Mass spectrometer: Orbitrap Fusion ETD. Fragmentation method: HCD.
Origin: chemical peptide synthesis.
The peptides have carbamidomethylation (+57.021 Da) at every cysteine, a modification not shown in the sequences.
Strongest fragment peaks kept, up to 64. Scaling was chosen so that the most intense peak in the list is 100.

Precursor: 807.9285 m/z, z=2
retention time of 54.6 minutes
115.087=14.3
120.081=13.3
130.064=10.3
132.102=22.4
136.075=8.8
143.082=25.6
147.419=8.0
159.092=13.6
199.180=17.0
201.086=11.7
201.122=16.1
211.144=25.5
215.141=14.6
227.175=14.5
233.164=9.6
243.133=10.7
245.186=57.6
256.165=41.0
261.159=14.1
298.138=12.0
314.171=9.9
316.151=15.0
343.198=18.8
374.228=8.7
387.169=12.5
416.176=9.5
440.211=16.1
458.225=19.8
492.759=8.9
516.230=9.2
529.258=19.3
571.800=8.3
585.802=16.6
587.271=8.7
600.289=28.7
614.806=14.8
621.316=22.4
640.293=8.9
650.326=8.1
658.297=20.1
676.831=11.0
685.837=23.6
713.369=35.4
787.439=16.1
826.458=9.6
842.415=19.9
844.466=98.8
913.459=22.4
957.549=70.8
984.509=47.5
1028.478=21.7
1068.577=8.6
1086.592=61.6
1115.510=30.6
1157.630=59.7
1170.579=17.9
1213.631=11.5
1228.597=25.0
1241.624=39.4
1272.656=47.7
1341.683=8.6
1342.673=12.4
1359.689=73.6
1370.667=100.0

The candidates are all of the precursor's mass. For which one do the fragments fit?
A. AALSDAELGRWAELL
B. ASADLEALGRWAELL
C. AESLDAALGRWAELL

Answer: A
In terms of matched b and y ions, the counts are 24 for A, 18 for B and 18 for C.

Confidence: confident
Fragment matches:
a2	115.087
y1	132.102
b2	143.082
imm(W)	159.092
internal AE	201.086
internal LS	201.122
internal EL-CO	215.141
y2-H2O	227.175
internal EL	243.133
y2	245.186
b3	256.165
internal LSD-H2O	298.138
internal AEL	314.171
internal LSD	316.151
b4	343.198
y3	374.228
internal WAE	387.169
b5-H2O	440.211
b5	458.225
b10²⁺	492.759
b6	529.258
b11²⁺	585.802
b12²⁺	621.316
b7-H2O	640.293
b7	658.297
b13-H2O²⁺	676.831
b13²⁺	685.837
y6	787.439
y7-H2O	826.458
y7	844.466
y8	957.549
b10	984.509
y9-H2O	1068.577
y9	1086.592
y10	1157.630
b11	1170.579
a12	1213.631
b12	1241.624
y11	1272.656
y12-H2O	1341.683
y12-NH3	1342.673
y12	1359.689
b13	1370.667